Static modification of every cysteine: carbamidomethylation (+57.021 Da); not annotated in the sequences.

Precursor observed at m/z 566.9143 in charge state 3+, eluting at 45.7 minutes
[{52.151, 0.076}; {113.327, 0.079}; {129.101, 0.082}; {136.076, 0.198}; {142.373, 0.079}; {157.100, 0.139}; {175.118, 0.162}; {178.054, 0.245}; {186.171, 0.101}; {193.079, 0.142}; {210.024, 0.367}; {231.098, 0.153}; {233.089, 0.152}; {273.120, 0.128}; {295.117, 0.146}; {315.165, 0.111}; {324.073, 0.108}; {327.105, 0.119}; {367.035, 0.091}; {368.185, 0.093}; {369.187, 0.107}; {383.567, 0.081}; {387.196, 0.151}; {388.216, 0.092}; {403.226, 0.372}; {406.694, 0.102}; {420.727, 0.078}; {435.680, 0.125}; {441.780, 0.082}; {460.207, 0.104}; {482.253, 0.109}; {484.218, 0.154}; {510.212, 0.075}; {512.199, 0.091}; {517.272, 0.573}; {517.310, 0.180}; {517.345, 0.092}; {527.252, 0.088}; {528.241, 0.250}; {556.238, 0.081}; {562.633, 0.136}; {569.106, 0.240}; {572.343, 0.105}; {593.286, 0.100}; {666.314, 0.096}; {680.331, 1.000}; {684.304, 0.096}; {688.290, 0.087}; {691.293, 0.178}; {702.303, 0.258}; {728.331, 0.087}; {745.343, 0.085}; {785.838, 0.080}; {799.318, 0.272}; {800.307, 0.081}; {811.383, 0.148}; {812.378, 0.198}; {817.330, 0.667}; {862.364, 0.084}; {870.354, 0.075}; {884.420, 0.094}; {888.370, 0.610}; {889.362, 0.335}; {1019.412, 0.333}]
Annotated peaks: 136.08 Imm-Y | 175.12 y1 | 231.10 b2 | 273.12 y2-NH3 | 369.19 b3-H2O | 387.20 b3 | 403.23 y3 | 435.68 b8-H2O^2+ | 484.22 b4-H2O | 510.21 b9^2+ | 517.27 y4 | 556.24 b5-NH3 | 680.33 y5 | 684.30 b6-H2O | 702.30 b6 | 799.32 b7-H2O | 800.31 b7-NH3 | 811.38 y6 | 817.33 b7 | 870.35 b8-H2O | 888.37 b8 | 1019.41 b9
Call: ETRDAEDAMYNLDR
Confidence: confident, 99%
PTMs: none
Elemental formula: C68H107N21O28S
Error: -6.1 ppm
Protein match: Uncharacterized protein (CHLRE_13g586916v5, A8HUN2)
Position in protein: 101-114
Species: Chlamydomonas reinhardtii
Order not shown by the fragments: E1-T2, D4-E6, L12-D13

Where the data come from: Biological source: Chlamydomonas reinhardtii. Conditions of this sample: strain: CC-503 cw92 mt+; material: cells; extract: nuclear proteins; medium: TAP medium; time: 24 h. The protein sample was treated with trypsin for digestion. MS/MS acquired on maXis.